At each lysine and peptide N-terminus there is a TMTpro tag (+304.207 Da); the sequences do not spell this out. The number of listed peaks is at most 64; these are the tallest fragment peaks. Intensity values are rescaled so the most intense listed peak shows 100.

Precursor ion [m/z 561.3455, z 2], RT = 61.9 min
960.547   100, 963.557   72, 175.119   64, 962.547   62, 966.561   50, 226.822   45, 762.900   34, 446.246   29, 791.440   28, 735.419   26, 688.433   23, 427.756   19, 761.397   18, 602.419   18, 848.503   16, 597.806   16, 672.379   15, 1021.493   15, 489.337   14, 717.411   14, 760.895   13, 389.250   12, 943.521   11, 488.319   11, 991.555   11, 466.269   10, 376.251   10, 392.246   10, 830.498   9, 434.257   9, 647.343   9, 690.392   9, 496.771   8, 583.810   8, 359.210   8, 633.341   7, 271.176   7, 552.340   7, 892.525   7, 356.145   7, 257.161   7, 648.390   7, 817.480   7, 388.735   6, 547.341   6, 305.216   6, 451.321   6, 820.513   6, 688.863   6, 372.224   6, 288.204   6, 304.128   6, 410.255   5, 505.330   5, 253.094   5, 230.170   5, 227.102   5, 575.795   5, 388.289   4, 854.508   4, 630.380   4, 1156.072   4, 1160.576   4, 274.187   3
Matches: {"ELTSLVR": "50%", "ELTSIVR": "50%"}
These differ only by I and L, which have the same mass.
Neutral mass: 1120.676 Da
Annotation, assuming the first:
175.119  y1
274.187  y2
688.433  y6
434.257  b1
547.341  b2
648.390  b3
735.419  b4
848.503  b5
257.161  y2-NH3
630.380  b3-H2O
717.411  b4-H2O
830.498  b5-H2O
820.513  a5
552.340  parent-H2O++
305.216  intact tag

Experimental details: The protease used was trypsin. Acquisition was done on Orbitrap Fusion Lumos.